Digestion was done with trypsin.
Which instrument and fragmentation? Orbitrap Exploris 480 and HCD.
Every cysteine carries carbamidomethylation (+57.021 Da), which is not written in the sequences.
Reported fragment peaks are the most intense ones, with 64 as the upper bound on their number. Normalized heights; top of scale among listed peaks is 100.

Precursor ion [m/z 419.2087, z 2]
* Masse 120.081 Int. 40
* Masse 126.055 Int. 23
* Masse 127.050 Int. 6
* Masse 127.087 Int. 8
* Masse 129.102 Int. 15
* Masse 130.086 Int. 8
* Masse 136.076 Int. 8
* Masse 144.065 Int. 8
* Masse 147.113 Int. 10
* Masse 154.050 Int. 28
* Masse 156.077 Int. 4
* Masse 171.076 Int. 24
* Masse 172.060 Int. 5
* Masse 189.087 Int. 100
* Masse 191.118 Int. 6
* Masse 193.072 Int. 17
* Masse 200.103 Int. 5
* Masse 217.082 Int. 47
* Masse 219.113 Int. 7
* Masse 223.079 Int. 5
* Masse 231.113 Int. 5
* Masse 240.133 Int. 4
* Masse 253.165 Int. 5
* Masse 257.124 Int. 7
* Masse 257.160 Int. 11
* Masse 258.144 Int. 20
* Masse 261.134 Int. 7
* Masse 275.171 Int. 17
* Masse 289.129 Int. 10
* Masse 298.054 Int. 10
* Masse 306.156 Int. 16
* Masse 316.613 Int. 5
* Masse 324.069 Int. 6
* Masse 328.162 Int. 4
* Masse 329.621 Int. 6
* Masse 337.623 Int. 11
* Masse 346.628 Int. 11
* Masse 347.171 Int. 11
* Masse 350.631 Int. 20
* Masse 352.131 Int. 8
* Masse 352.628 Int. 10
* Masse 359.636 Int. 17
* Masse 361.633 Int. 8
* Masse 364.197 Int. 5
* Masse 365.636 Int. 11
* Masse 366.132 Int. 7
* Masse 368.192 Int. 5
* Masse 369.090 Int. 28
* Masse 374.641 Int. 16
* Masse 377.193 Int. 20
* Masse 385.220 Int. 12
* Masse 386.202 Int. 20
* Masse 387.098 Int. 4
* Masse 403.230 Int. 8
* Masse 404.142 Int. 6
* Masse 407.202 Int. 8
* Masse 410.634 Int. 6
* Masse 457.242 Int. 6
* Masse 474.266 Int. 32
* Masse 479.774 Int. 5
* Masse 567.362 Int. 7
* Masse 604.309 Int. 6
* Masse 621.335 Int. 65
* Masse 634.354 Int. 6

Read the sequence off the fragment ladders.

For precursor m/z 419.2087 and charge 2+: neutral mass 836.403 Da.

The y series is read from the C-terminus and starts from water plus a proton (19.018):
y1 147.113: +128.095 = K
y2 275.171: +128.058 = Q
y3 403.230: +128.059 = Q
y4 474.266: +71.036 = A
y5 621.335: +147.069 = F
Final y -> MH+: 216.08 = a gap that could be D + T, or E + S

Sequence with mass gaps: [gap 216.08]FAQQK.

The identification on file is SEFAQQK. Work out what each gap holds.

SE accounts for the 216.08 gap (calc. 216.075).
Whole peptide: calculated 836.403 Da, measured 836.403.

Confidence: almost certain
Fragment assignments: 147.113 -> y1; 275.171 -> y2; 403.230 -> y3; 474.266 -> y4; 621.335 -> y5; 217.082 -> b2; 129.102 -> y1-H2O; 130.086 -> y1-NH3; 257.160 -> y2-H2O; 258.144 -> y2-NH3; 385.220 -> y3-H2O; 386.202 -> y3-NH3; 457.242 -> y4-NH3; 604.309 -> y5-NH3; 189.087 -> a2; 191.118 -> int. FA-CO; 200.103 -> int. AQ; 219.113 -> int. FA; 257.124 -> int. QQ; 328.162 -> int. AQQ; 347.171 -> int. FAQ; 120.081 -> imm(F)